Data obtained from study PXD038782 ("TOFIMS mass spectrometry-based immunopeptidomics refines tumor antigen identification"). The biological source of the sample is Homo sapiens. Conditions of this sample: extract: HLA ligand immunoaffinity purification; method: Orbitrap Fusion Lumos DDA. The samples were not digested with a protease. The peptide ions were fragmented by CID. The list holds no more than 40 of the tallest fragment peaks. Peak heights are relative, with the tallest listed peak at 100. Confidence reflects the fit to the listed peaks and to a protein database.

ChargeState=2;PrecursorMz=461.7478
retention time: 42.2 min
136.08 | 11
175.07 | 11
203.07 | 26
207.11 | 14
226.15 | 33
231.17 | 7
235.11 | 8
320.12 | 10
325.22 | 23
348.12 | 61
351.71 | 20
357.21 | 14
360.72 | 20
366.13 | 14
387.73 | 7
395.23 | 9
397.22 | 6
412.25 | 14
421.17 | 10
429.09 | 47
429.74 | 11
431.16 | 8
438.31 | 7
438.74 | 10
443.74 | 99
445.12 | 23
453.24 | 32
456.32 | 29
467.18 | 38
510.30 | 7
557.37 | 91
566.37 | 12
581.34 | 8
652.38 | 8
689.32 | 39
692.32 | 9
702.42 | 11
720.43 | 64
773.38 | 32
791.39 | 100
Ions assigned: y2 +VI 231.17 | y4 +PK 456.32 | y5 +T 557.37 | y6 +Y 720.43 | y6++ 360.72 | b2 +DS 203.07 | b3 +Y 366.13 | b4 +T 467.18 | b6 +PK 692.32 | b7 +V 791.39 | y6-H2O 702.42 | y6-H2O++ 351.71 | y7-H2O++ 395.23 | b3-H2O 348.12 | b7-H2O 773.38 | a2 175.07 | internal PK 226.15 | immonium Y 136.08
Top candidate: DSYTPKVI
Confidence: 99%
Mods: none
Molecular formula: C42H67N9O14
Mass error: +0.3 ppm
Explained intensity: 59%
Backbone bonds with an ion: 5 of 7
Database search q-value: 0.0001
Residues whose order the peaks leave open: D1-S2, P5-K6
Probably co-isolated: VPKLQPQI, charge 2, m/z 461.79; its peaks: b3 325.22 | y3 357.21 | b4 438.31 | b5 566.37